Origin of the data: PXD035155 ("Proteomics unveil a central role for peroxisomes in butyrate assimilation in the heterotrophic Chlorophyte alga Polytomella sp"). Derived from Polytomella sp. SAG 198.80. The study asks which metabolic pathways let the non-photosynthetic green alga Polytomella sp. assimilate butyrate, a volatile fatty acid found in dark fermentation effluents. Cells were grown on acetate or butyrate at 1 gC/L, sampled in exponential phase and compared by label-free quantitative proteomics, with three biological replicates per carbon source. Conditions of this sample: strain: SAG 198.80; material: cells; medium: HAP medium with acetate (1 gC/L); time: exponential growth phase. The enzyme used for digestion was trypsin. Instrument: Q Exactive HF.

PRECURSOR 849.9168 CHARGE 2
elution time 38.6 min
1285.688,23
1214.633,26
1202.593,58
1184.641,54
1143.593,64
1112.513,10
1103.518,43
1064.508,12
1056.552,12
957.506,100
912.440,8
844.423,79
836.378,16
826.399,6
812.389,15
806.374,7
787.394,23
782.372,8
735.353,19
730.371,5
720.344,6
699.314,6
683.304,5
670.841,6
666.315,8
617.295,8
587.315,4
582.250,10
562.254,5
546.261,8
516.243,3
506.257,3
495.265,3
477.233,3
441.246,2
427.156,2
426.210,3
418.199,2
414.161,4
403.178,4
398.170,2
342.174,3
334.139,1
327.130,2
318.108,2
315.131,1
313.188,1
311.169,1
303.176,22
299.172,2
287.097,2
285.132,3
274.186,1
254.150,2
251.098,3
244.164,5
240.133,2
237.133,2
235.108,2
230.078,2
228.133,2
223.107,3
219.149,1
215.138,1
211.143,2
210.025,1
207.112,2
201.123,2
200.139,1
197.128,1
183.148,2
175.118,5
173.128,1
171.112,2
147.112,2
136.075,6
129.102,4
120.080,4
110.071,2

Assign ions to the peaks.
175.118 = y1 +R, 303.176 = y2 +Q, 418.199 = y3 +D, 546.261 = y5 +GA, 617.295 = y6 +A, 730.371 = y7 +L, 787.394 = y8 +G, 844.423 = y9 +G, 957.506 = y10 +L, 1056.552 = y11 +V, 1143.593 = y12 +S, 1214.633 = y13 +A, 1285.688 = y14 +A, 251.098 = b2 +SY, 414.161 = b3 +Y, 912.440 = b9, 826.399 = y9-H2O, 223.107 = a2, 171.112 = internal-LG, 207.112 = internal-YA-CO, 228.133 = internal-LGG, 235.108 = internal-YA, 327.130 = internal-YY, 398.170 = internal-YYA, 136.075 = Y immonium

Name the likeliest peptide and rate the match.
SYYAASVLGGLAGADQR
Confidence: secure, 99%
Alternative assignments: none close